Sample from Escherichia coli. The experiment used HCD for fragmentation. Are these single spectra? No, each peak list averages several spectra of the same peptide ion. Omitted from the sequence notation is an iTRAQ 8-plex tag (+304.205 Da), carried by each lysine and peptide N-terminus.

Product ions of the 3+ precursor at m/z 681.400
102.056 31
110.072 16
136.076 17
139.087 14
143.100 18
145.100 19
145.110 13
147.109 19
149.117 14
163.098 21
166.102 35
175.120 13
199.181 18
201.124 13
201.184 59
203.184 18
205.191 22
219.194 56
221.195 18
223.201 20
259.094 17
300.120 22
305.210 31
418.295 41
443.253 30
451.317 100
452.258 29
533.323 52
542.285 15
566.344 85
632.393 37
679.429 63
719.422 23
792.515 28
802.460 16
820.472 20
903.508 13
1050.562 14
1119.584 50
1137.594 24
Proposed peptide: LDVSTTESLLIDK (confidence 99%)
Mods: only the fixed ones | Calculated monoisotopic mass: 2041.1768 Da | Bond coverage: 11 of 12 | Species: Escherichia coli | Residues whose order the peaks leave open: T6-E7
Fragment matches:
| m/z | ion |
|---|---|
| 102.056 | immonium E |
| 201.124 | int SL |
| 305.210 | intact tag |
| 418.295 | b1 |
| 443.253 | int ESLL |
| 451.317 | y1 |
| 533.323 | b2 |
| 566.344 | y2 |
| 632.393 | b3 |
| 679.429 | y3 |
| 719.422 | b4 |
| 792.515 | y4 |
| 802.460 | b5-H2O |
| 820.472 | b5 |
| 903.508 | b6-H2O |
| 1050.562 | b7 |
| 1119.584 | b8-H2O |
| 1137.594 | b8 |